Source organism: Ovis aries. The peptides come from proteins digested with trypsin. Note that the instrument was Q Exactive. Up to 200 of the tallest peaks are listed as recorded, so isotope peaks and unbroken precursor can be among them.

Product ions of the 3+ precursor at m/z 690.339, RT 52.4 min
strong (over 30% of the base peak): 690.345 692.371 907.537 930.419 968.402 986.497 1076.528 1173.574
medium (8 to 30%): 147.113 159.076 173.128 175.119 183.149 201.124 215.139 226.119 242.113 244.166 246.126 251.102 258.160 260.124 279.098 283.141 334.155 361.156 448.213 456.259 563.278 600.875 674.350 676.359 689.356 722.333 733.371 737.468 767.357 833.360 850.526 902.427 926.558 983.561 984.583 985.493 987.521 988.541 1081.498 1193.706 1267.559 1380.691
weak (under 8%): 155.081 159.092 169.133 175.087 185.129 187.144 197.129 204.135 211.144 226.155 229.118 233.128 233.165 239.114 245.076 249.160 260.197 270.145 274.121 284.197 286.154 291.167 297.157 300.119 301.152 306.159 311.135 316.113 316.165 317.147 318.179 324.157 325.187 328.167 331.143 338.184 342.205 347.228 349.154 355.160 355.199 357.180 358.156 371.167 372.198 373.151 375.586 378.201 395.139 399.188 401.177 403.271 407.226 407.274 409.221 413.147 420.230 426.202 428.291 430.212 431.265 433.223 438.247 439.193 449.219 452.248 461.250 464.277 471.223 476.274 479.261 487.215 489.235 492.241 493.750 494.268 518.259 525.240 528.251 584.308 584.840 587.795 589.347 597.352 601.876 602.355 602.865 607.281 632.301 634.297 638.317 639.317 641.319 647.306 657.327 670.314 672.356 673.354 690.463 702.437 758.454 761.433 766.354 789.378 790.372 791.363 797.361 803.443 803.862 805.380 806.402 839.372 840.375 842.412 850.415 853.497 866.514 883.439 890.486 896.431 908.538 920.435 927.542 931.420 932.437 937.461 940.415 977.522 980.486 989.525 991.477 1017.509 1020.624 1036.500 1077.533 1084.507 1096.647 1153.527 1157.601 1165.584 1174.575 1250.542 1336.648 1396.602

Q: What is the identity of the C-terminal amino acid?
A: K, that is, lysine.

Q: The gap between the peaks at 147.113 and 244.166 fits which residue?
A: Gap of 97.053 observed, consistent with residue mass 97.053 for proline (P).

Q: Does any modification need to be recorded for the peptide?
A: Yes, it is modified: deamidation on Q13.

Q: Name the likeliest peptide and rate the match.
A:
#1 GDKFWVYPPEKGQ(deam)EYPK | good, 95%

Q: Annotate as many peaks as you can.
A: 147.113: y1+, 244.166: y2+, 407.226: y3+, 722.333: y6+, 850.415: y7+, 1076.528: y9+, 1173.574: y10+, 1336.648: y11+, 301.152: b3+, 448.213: b4+, 634.297: b5+, 733.371: b6+, 896.431: b7+, 674.350: b11++, 767.357: b13++, 226.155: y2-H2O+, 518.259: y4-H2O+, 260.124: y4-NH3++, 647.306: y5-H2O+, 324.157: y5-H2O++, 283.141: b3-H2O+, 430.212: b4-H2O+, 316.113: GQ(deam)E internal, 355.199: PEK internal, 433.223: FWV internal, 449.219: WVY internal, 452.248: PPEK internal, 638.317: PPEKGQ(deam) internal, 159.092: Imm-W, 639.317: PPEKGQ(deam) internal 13C, 1077.533: y9+ 13C, 1174.575: y10+ 13C

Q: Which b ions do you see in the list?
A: b3, b4, b5, b6, b7, b11 and b13.

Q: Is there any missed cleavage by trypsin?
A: Count: 2. Location: after K3 and K11.